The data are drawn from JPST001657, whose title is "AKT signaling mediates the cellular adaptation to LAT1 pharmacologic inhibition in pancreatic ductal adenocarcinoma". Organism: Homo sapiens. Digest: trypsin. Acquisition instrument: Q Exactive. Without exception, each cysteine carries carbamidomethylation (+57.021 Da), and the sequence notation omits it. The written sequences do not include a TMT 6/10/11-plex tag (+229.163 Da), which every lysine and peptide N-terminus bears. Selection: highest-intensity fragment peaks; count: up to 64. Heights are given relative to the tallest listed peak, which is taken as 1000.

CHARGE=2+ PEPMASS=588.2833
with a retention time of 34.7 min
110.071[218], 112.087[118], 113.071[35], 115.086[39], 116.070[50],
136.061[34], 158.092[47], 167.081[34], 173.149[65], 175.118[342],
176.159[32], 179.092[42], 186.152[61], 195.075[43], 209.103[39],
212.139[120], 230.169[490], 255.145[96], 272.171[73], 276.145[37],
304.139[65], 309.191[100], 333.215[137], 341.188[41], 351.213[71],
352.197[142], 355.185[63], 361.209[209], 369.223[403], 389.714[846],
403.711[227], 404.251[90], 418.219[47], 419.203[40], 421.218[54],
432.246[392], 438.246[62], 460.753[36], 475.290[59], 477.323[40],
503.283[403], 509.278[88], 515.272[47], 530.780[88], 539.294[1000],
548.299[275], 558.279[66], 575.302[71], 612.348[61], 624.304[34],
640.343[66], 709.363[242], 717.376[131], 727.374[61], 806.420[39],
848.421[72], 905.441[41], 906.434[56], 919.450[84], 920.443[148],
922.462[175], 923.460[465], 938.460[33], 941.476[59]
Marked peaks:
precursor-H3PO4^2 539.29
intact tag 230.17
y3 369.22
b3 503.28
b2 432.25
y1 175.12
b5-H3PO4 709.36
b6-H3PO4^2 403.71
imm H 110.07
b1 361.21
y3-NH3 352.20
a1 333.22
y7-H3PO4 717.38
imm R-NH3 112.09
y2-NH3 255.15
a2 404.25
y2 272.17
y3-H2O 351.21
y5-H3PO4 575.30
b4 640.34
b5-H3PO4^2 355.19
y4-H3PO4 438.25
a4 612.35
a3 475.29
y1-NH3 158.09
internal-AH 209.10
b6-H3PO4 806.42
Hits:
- MAAHS[+79.9663]PPR [secure]
Chemical formula: C44[13C]4H80N14[15N]O15PS
Bonds covered: 7 of 7
Species: Homo sapiens
Measured neutral mass: 1174.552 Da
Residues the ladder does not order: none